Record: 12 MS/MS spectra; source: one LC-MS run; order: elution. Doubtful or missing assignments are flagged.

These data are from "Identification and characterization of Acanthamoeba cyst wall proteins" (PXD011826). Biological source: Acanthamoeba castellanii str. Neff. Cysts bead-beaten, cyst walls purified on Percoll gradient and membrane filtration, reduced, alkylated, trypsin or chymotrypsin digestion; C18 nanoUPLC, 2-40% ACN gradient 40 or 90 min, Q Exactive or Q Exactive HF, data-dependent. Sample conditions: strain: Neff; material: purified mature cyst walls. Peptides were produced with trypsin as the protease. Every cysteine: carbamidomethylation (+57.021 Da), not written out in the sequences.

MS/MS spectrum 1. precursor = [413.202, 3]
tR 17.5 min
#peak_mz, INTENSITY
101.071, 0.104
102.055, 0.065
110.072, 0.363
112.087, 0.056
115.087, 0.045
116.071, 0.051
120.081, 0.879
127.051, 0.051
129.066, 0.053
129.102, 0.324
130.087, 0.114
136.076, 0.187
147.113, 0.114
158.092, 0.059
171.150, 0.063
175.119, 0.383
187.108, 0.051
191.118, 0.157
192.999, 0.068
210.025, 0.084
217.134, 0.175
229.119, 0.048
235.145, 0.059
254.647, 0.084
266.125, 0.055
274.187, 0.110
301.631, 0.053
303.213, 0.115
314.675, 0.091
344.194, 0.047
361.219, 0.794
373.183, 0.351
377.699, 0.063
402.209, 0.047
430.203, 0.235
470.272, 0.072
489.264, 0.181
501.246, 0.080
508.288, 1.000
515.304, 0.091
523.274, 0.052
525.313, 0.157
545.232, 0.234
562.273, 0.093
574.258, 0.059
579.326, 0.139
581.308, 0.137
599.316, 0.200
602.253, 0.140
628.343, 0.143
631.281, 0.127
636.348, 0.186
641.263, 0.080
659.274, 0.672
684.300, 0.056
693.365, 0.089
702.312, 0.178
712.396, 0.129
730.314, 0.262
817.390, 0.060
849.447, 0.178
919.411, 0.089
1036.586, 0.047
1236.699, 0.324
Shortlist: no confident match

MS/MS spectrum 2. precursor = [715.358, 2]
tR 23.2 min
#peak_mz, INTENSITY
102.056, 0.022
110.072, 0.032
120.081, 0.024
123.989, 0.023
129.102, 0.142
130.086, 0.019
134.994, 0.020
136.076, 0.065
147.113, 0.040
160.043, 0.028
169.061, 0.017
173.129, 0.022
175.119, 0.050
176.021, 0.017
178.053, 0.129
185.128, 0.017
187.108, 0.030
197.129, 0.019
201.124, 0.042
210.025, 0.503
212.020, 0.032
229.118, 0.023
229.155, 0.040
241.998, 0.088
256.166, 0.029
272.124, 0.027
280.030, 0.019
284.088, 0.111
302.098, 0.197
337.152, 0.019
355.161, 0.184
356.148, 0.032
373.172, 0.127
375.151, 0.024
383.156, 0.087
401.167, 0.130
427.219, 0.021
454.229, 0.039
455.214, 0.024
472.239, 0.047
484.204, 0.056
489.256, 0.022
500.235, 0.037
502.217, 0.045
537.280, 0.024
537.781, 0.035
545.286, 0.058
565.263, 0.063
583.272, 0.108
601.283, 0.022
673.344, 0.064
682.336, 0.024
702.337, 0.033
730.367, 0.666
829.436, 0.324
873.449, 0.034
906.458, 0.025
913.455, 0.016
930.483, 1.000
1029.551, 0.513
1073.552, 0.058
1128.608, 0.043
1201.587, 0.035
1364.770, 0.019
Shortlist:
1. EGDVVTVGQCRPL | 0.99
Bond coverage: 8 of 12
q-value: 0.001
Organism: Acanthamoeba castellanii
Assigned peaks:
a1: 102.056
b2-H2O: 169.061
internal-VT-CO: 173.129
internal-VT: 201.124
y2: 229.155
internal-GDV: 272.124
b3-H2O: 284.088
b3: 302.098
a4: 373.172
b4-H2O: 383.156
b4: 401.167
a5: 472.239
b5: 500.235
internal-GQCR: 502.217
y4: 545.286
b6-H2O: 583.272
b6: 601.283
y5: 673.344
b7-H2O: 682.336
y6: 730.367
y7: 829.436
y8-NH3: 913.455
y8: 930.483
y9: 1029.551

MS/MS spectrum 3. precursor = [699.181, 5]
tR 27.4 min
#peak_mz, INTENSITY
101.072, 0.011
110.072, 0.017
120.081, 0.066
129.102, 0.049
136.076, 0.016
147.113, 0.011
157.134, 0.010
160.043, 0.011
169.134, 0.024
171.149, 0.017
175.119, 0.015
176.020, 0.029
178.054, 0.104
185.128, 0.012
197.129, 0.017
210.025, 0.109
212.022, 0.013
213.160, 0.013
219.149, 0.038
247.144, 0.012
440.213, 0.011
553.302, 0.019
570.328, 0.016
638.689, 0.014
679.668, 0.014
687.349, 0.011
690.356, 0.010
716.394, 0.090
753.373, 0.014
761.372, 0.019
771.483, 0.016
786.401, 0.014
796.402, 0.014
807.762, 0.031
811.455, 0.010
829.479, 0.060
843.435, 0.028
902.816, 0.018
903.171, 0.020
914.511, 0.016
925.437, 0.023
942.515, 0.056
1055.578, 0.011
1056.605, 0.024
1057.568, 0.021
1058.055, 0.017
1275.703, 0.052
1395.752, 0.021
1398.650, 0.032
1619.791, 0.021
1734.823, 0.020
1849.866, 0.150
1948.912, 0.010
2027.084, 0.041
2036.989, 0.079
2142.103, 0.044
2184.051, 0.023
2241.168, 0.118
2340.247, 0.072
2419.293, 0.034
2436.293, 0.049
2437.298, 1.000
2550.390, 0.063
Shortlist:
1. IMKD(me)QGVGVVPIVDENQKPCGILTDRDIVIR | 0.25
2. IMK(me)DQGVGVVPIVDENQKPCGILTDRDIVIR | 0.10
The site of the modification is ambiguous.
Assigned peaks (top candidate):
immonium Q: 101.072
y1: 175.119
b6: 687.349
y6: 771.483
b8: 843.435
y24 3+: 902.816
a9: 914.511
b9: 942.515
y22 2+: 1275.703
y17: 2027.084
y18: 2142.103
y19: 2241.168
y22: 2550.390

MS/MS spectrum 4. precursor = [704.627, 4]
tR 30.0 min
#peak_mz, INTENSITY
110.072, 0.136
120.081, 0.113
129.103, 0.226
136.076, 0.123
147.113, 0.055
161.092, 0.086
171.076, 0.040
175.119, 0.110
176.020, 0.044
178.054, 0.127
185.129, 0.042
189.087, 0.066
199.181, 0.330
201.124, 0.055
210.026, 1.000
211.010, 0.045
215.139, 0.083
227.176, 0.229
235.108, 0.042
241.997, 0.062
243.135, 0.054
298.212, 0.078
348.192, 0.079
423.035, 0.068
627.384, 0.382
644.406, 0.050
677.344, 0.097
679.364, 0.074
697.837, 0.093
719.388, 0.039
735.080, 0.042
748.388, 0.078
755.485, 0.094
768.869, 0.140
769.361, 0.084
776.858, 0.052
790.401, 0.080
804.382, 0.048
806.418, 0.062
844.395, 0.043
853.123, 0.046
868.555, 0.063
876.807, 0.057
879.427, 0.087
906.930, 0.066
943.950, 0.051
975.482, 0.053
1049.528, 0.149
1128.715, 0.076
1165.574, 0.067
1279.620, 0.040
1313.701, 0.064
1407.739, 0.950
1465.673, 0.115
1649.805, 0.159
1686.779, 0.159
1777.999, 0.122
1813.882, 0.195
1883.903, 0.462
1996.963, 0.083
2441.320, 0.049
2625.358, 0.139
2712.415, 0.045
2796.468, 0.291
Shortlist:
1. TSADTHSTVHTASFKDFLLKPELLR isolated at M+1 | 0.90
Bond coverage: 7 of 24
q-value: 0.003
Organism: Acanthamoeba castellanii
Assigned peaks:
immonium H: 110.072
immonium F: 120.081
a2: 161.092
b2-H2O: 171.076
y1: 175.119
b2: 189.087
y5: 627.384
y6: 755.485
y7: 868.555
y9: 1128.715
y23 2+: 1313.701
precursor 2+: 1407.739
b16: 1686.779
y15: 1777.999

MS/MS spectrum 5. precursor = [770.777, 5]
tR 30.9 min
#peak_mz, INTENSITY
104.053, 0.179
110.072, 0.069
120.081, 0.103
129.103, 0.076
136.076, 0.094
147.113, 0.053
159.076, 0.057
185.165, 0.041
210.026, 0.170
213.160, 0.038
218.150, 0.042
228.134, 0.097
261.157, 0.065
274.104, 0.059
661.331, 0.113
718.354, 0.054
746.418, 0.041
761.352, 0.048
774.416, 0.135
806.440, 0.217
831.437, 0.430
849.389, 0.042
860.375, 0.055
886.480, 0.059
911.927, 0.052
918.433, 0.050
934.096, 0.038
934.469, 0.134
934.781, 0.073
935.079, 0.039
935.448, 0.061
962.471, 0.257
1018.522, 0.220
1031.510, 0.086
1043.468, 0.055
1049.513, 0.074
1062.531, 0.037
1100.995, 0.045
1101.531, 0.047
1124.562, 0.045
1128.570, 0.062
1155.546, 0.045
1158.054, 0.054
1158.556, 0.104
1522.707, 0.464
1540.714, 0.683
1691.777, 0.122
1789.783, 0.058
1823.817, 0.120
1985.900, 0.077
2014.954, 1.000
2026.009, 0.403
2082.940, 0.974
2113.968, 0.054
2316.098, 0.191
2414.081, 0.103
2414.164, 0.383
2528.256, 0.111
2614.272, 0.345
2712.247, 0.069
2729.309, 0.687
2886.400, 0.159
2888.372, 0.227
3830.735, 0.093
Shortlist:
1. IFRDELGMSADSLVNSVPKEDFGGEHPDPNLTYAK isolated at M+1 | 0.75
2. IFRDELGMSADSLVN(deam)SVPKEDFGGEHPDPNLTYAK | 0.15
Deamidation and a 13C precursor both add about 1 Da.
Organism: Acanthamoeba castellanii
Assigned peaks (top candidate):
immonium M: 104.053
immonium H: 110.072
immonium F: 120.081
y1-H2O: 129.103
immonium Y: 136.076
y1: 147.113
internal-SA: 159.076
internal-LV-CO: 185.165
internal-LV: 213.160
y2: 218.150
internal-NL: 228.134
b2: 261.157
internal-SAD: 274.104
b5: 661.331
b13 2+: 718.354
a6: 746.418
b6: 774.416
y7: 806.440
b7: 831.437
b8: 962.471
y9: 1018.522
b9-H2O: 1031.510
b9: 1049.513
y21 2+: 1158.054
y21 2+ M+1: 1158.556
y18: 2014.954
y22: 2414.164
y24: 2614.272
y25: 2729.309

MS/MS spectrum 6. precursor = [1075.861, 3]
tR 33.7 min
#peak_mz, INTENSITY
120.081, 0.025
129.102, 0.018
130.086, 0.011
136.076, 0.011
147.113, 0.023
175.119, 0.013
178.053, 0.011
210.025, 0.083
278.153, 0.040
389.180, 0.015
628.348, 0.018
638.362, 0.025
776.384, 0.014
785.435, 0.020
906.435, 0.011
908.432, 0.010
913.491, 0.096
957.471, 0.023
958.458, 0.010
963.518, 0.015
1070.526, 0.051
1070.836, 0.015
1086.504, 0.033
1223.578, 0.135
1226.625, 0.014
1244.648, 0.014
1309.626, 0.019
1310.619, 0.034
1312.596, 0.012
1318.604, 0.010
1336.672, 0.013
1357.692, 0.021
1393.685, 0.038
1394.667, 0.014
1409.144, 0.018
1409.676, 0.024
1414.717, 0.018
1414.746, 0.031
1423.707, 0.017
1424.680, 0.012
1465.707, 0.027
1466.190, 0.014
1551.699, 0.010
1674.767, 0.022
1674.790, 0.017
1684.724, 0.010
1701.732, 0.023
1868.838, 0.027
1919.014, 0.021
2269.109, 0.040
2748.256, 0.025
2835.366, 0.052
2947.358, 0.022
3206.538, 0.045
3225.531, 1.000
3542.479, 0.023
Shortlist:
1. RAPEALFQPSFLGMESAGIHETTYNSIMK | 0.99
Bond coverage: 16 of 28
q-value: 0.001
Assigned peaks:
immonium F: 120.081
y1-H2O: 129.102
y1-NH3: 130.086
immonium Y: 136.076
y1: 147.113
y2: 278.153
b6: 638.362
y14 2+: 776.384
b7: 785.435
y16 2+: 906.435
b17-NH3 2+: 908.432
b8: 913.491
y8: 957.471
b20 2+: 1070.526
y9: 1086.504
y10: 1223.578
b11-H2O: 1226.625
b11: 1244.648
y11: 1336.672
y12: 1393.685
b26-H2O 2+: 1409.144
b26-NH3 2+: 1409.676
b13: 1414.746
b27-H2O 2+: 1465.707
b27-NH3 2+: 1466.190
y17: 1868.838
b21: 2269.109
b25: 2748.256
b26: 2835.366

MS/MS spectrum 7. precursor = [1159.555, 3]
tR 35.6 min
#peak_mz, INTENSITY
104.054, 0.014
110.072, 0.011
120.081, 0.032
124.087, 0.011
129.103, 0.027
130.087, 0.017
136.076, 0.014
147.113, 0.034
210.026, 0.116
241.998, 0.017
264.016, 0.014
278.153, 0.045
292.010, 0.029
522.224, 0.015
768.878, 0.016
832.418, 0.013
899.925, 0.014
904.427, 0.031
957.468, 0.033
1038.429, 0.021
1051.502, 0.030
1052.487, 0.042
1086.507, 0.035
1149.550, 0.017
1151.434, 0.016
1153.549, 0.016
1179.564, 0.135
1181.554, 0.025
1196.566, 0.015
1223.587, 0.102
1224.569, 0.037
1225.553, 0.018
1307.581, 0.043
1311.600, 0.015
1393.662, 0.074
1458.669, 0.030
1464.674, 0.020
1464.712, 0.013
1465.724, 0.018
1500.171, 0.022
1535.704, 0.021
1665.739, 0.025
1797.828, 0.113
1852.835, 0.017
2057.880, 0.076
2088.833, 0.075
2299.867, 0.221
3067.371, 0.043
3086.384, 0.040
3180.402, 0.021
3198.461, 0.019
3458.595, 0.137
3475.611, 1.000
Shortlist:
1. FRCPETLFQPSFLGMEAAGIHETTYNSIMK isolated at M+1 | 0.85
Bond coverage: 11 of 29
Assigned peaks:
immonium M: 104.054
immonium H: 110.072
immonium F: 120.081
y1-H2O: 129.103
y1-NH3: 130.087
immonium Y: 136.076
y1: 147.113
y2: 278.153
b7: 904.427
y8: 957.468
b8: 1051.502
y9: 1086.507
precursor-NH3 3+: 1153.549
b9: 1179.564
y10: 1223.587
y12: 1393.662
y13: 1464.712
y13 M+1: 1465.724
y17: 1852.835
b27-H2O: 3067.371
b28: 3198.461

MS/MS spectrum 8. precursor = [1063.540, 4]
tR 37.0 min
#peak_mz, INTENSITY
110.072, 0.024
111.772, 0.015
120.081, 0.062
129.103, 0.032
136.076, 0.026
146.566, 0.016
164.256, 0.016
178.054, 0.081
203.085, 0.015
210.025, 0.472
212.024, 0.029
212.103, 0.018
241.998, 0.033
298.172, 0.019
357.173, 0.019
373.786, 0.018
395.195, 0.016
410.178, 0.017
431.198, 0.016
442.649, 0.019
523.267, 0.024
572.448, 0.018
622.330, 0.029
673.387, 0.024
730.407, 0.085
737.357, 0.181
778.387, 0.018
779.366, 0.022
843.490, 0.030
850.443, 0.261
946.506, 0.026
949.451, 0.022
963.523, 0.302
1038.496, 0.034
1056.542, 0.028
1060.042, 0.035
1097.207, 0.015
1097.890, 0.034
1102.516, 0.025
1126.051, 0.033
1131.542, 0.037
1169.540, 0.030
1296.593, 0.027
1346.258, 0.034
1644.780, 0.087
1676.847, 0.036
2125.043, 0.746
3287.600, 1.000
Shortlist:
1. HSNALVDILPPEADSSIQ(deam)LMGAGEKPNVTYQMIGGLDIQK | 0.35
2. HSNALVDILPPEADSSIQLMGAGEKPNVTYQMIGGLDIQK isolated at M+1 | 0.30
3. HSNALVDILPPEADSSIQLMGAGEKPN(deam)VTYQMIGGLDIQK | 0.20
Deamidation and a 13C precursor both add about 1 Da.
Organism: Acanthamoeba castellanii
Assigned peaks (top candidate):
immonium H: 110.072
y1-H2O: 129.103
immonium Y: 136.076
internal-DIQ: 357.173
internal-PPEA: 395.195
b4: 410.178
internal-Q(deam)LMG: 431.198
b5: 523.267
b6: 622.330
y6: 673.387
y7: 730.407
b7: 737.357
y8: 843.490
b8: 850.443
b9-NH3: 946.506
b9: 963.523
y20 2+: 1060.042

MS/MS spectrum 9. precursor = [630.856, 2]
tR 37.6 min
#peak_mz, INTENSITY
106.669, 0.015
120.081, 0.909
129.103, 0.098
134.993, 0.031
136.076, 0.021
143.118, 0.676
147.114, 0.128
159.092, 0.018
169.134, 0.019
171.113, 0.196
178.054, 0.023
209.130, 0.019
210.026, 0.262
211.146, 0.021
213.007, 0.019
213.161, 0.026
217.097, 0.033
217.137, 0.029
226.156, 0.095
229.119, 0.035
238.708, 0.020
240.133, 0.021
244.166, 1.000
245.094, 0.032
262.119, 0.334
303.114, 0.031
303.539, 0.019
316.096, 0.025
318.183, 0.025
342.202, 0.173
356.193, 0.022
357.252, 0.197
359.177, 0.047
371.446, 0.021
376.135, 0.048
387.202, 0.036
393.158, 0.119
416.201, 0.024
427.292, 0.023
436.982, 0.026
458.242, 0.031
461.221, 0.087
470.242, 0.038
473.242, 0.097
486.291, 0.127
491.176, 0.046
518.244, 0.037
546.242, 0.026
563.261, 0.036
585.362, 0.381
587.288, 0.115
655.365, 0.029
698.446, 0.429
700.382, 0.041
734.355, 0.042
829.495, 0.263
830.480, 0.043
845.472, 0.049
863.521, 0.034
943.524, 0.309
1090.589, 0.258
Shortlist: no reliable match

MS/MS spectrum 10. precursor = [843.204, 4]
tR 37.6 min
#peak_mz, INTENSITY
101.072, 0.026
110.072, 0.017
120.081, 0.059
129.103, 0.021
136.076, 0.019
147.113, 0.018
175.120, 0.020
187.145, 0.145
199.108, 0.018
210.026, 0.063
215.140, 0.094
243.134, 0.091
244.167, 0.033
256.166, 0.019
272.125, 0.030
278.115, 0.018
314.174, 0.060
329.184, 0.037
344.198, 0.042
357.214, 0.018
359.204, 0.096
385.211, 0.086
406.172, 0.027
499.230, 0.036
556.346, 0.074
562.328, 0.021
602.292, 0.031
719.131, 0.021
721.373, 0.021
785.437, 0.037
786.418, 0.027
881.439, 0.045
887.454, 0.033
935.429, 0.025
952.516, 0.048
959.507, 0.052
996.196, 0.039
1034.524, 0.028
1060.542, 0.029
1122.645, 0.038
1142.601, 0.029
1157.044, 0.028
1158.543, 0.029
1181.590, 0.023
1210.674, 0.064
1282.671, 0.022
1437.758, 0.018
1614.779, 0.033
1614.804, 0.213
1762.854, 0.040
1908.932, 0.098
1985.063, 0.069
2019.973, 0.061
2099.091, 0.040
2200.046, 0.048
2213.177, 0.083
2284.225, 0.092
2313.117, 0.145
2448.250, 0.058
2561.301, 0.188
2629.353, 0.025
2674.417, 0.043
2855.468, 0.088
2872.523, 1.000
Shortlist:
1. IEAALPTINYALDHGASVVLMSHLGRPD(me)GLPK | 0.15
2. IEAALPTINYALDHGASVVLMSHLGR(me)PDGLPK | 0.10
3. IEAALPTINYALD(me)HGASVVLMSHLGRPDGLPK | 0.10
The site of the modification is ambiguous.
Assigned peaks (top candidate):
immonium H: 110.072
y1-H2O: 129.103
immonium Y: 136.076
y1: 147.113
internal-PT: 199.108
a2: 215.140
b2: 243.134
y2: 244.167
internal-AAL: 256.166
internal-EAA: 272.125
internal-NY: 278.115
b3: 314.174
internal-TIN: 329.184
internal-VLM: 344.198
a4: 357.214
b4: 385.211
b19-H2O 2+: 959.507
y22 2+: 1142.601
y19: 1985.063
y21: 2213.177
y22: 2284.225
y24: 2561.301
y25: 2674.417
y27-NH3: 2855.468
y27: 2872.523

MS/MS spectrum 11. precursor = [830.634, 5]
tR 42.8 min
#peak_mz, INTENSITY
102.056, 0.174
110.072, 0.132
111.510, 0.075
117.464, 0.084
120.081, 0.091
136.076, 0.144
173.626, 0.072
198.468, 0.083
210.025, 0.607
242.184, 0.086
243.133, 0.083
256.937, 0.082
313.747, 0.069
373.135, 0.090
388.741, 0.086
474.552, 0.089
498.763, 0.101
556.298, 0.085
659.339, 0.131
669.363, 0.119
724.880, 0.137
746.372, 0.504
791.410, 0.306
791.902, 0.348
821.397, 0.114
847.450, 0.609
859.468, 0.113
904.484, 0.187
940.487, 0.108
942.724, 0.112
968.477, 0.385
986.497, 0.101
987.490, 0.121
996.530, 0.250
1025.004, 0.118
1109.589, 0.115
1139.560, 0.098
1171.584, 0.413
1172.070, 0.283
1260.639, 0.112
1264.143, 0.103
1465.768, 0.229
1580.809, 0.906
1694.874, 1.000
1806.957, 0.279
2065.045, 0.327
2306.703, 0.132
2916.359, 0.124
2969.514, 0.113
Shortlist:
1. EAYLHPQFVTDVTKPMLIEEIIDQEVLHLSGGELQR isolated at M+1 | 0.90
Bond coverage: 11 of 35
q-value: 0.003
Organism: Acanthamoeba castellanii
Assigned peaks:
a1: 102.056
immonium H: 110.072
immonium F: 120.081
immonium Y: 136.076
internal-IE: 243.133
internal-DQE: 373.135
y9 2+: 498.763
y6: 659.339
y12 2+: 669.363
y13-NH3 2+: 724.880
y7: 746.372
b7-H2O: 821.397
y15 2+: 847.450
y8: 859.468
b8-H2O: 968.477
y9: 996.530
y10: 1109.589
b20 2+: 1171.584
y13: 1465.768
y14: 1580.809
y16: 1806.957
y18: 2065.045

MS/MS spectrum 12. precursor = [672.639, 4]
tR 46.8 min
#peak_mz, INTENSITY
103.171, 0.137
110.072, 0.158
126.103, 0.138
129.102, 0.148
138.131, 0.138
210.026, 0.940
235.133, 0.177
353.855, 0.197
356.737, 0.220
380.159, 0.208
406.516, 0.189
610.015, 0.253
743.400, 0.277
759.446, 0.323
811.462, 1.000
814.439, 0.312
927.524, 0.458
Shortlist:
1. KFLPAADALLEMIVLHLPSPAIAQK isolated at M+1 | 0.60
Assigned peaks:
immonium H: 110.072
y1-H2O: 129.102
b7: 743.400
y14 2+: 759.446
y8: 811.462
b8: 814.439
b9: 927.524